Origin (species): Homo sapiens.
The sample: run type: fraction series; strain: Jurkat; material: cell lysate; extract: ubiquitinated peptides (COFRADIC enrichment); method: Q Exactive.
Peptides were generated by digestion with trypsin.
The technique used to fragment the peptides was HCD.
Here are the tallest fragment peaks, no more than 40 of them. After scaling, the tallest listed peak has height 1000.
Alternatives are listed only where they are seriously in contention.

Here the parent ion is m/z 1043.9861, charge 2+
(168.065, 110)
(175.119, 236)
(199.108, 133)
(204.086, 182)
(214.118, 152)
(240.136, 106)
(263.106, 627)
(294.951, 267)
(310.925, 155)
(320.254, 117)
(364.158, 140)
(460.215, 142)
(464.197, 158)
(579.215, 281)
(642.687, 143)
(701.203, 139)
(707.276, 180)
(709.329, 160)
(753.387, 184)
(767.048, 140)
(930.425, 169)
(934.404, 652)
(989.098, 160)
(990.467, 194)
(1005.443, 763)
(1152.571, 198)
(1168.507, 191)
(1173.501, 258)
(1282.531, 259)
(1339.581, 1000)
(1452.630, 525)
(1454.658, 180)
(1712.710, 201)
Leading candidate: (carb)-AAAYSKLGNYAGAVQDC(cam)ER - about even, 50%; AAAYSK(carb)LGNYAGAVQDC(cam)ER - about even, 50%
Too few site-determining ions to place the modification firmly.
Labelled peaks for the first candidate: y1+ 175.119 | y3+ 464.197 | y4+ 579.215 | y5+ 707.276 | y8+ 934.404 | y9+ 1005.443 | y10+ 1168.507 | y11+ 1282.531 | y12+ 1339.581 | y13+ 1452.630